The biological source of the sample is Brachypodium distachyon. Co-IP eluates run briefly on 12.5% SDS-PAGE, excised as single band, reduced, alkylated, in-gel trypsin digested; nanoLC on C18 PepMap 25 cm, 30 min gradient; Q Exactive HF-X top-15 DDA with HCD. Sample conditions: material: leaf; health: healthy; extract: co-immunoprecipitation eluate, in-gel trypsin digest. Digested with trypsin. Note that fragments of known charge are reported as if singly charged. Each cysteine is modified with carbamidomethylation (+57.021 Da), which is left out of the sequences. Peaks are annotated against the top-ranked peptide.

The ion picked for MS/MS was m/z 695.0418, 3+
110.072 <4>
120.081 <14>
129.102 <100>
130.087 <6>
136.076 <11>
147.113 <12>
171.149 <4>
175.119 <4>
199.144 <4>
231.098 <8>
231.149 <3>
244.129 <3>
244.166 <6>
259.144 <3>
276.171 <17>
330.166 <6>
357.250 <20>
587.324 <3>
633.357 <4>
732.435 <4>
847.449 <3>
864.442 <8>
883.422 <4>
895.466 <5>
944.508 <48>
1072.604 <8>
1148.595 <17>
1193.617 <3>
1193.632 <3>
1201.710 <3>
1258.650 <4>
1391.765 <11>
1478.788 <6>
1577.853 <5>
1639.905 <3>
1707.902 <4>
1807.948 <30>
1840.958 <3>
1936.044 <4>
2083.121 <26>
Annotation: 147.113 = y1 +K, 357.250 = y3 +PL, 633.357 = y5 +FE, 732.435 = y6 +V, 847.449 = y7 +D, 944.508 = y8 +P, 1072.604 = y9 +K, 1478.788 = y12 +YDK, 1577.853 = y13 +V, 1807.948 = y15 +TE, 1936.044 = y16 +K, 276.171 = b2 +FK, 883.422 = b7, 129.102 = y1-H2O, 130.087 = y1-NH3, 895.466 = y15-H2O++, 259.144 = b2-NH3, 587.324 = b5-H2O, 2083.121 = p, 231.098 = internal-TE, 244.129 = internal-DK, 330.166 = internal-TEV, 120.081 = immonium F, 136.076 = immonium Y
ID: FKTEVYDKKPDVFEPLK
Match confidence: 0.99
Other possibilities: none found
PTMs: none
Elemental formula: C99H151N21O28
Cleavages seen: 12 of 16
Organism: Brachypodium distachyon
Order not shown by the fragments: T3-E4, Y6-D7, F13-E14, P15-L16